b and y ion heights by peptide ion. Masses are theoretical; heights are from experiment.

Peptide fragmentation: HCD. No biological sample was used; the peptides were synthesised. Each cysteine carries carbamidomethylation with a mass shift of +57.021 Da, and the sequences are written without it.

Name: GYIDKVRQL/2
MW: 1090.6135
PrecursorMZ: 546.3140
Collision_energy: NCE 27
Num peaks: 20
132.102 10 y1
221.092 410 b2
260.160 30 y2
289.153 30 b5++
322.216 80 y5++
334.176 130 b3
379.730 220 y6++
416.262 240 y3
416.737 40 b7++
436.272 749 y7++
449.203 100 b4
480.767 180 b8++
515.330 420 y4
517.803 160 y8++
577.298 20 b5
643.425 400 y5
676.366 90 b6
758.452 999 y6
832.468 80 b7
871.536 370 y7

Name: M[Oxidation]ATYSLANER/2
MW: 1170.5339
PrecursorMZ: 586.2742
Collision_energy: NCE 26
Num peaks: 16
175.119 50 y1
219.080 999 b2
304.162 40 y2
320.127 290 b3
418.204 140 y3
426.714 20 y7++
477.238 30 y8++
483.191 40 b4
489.242 340 y4
570.223 30 b5
602.326 260 y5
683.307 10 b6
689.358 659 y6
852.421 709 y7
953.469 689 y8
1024.506 100 y9

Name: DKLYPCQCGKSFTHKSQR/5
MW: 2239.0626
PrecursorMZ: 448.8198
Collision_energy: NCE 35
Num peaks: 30
175.119 699 y1
244.129 549 b2
259.656 80 y4++
303.178 140 y2
309.168 20 b5++
328.185 470 y5++
357.213 809 b3
378.709 210 y6++
389.184 40 b6++
390.210 899 y3
445.891 110 y11+++
452.243 110 y7++
488.577 50 y12+++
495.759 420 y8++
518.305 999 y4
520.277 639 b4
541.921 480 y13+++
559.807 120 y9++
574.272 539 y14+++
588.318 360 y10++
617.329 50 b5
655.363 340 y5
666.321 30 y16+++
668.333 390 y11++
732.362 120 y12++
756.411 190 y6
812.378 180 y13++
903.480 70 y7
990.512 130 y8
1175.628 30 y10

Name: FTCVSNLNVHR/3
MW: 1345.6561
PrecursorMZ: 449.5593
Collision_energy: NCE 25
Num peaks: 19
175.119 270 y1
249.123 340 b2
263.148 80 y4++
312.178 340 y2
319.690 70 y5++
376.712 50 y6++
409.154 90 b3
411.246 270 y3
420.228 350 y7++
469.762 320 y8++
508.222 60 b4
525.289 460 y4
549.777 999 y9++
600.301 539 y10++
638.373 200 y5
709.297 50 b6
752.416 160 y6
839.448 689 y7
938.517 130 y8

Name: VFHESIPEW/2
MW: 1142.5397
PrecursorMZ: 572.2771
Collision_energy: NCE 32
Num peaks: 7
205.097 999 y1
334.140 120 y2
384.203 370 b3
431.193 460 y3
513.246 400 b4
600.278 509 b5
713.362 430 b6